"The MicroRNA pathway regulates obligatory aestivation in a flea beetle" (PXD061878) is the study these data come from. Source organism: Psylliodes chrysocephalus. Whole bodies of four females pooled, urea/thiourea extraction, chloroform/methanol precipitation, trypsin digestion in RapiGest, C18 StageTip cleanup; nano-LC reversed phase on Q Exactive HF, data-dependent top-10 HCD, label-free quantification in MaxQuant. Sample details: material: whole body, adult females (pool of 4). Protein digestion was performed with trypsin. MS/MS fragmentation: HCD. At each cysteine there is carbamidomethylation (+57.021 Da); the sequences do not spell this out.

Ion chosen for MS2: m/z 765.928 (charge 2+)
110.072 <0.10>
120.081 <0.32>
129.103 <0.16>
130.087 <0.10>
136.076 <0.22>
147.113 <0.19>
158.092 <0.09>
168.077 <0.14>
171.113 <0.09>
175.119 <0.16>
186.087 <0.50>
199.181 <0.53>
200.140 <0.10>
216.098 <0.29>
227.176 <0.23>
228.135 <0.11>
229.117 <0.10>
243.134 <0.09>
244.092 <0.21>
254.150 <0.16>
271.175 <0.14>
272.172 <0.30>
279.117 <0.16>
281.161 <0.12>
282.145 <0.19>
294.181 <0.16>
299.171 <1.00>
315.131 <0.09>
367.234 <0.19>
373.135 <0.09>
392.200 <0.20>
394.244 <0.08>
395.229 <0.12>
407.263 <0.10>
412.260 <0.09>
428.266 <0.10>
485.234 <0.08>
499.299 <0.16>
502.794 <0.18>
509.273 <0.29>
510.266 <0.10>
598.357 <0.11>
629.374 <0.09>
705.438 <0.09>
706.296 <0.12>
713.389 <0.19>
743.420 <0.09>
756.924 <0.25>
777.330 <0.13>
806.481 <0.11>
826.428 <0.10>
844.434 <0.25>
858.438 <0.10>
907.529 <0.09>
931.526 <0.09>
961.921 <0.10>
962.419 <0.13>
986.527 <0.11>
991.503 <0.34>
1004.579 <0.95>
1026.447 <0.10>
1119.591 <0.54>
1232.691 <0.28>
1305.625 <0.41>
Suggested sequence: QGIIDPTTGQILFK [confident]
Modifications: none
Monoisotopic mass: 1529.8453 Da
Matched intensity: 59%
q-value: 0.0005
Species: Psylliodes chrysocephalus
Observed mass: 1529.841 Da
Order not shown by the fragments: Q1-G2, G9-I11
Peaks accounted for: y1 (147.113), y2 (294.181), y3 (407.263), y6 (705.438), y7 (806.481), y8 (907.529), y9 (1004.579), y9^2 (502.794), y10 (1119.591), y11 (1232.691), b2 (186.087), b3 (299.171), b4 (412.260), b8 (826.428), y1-H2O (129.103), y1-NH3 (130.087), b2-H2O (168.077), b3-H2O (281.161), b3-NH3 (282.145), b4-H2O (394.244), b4-NH3 (395.229), b5-H2O (509.273), a2 (158.092), a3 (271.175), prec-H2O^2 (756.924), internal GI (171.113), internal II-CO (199.181), internal II (227.176), internal ID (229.117), internal PTTGQ (485.234), imm(F) (120.081)